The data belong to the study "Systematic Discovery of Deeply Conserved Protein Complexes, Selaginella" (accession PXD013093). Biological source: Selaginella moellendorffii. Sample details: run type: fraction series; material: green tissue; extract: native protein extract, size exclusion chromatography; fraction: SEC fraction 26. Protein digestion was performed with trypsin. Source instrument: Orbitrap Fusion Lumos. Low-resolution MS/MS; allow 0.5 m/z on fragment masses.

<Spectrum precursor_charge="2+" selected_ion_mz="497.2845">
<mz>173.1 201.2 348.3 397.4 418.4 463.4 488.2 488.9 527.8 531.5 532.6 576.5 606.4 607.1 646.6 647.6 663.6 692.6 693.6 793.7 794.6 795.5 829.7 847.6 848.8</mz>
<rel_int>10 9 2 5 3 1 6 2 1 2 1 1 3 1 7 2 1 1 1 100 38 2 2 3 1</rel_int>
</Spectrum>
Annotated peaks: 418.4 [y4], 646.6 [y6], 793.7 [y7], 397.4 [y7++], 201.2 [b2], 847.6 [b8], 173.1 [a2], 488.2 [precursor-H2O++], 647.6 [y6 isotope], 794.6 [y7 isotope], 848.8 [b8 isotope]
Top candidate: SIFDLSAIK (0.99)
Monoisotopic mass: 992.5542 Da
Intensity explained: 90%
Bond coverage: 4 of 8
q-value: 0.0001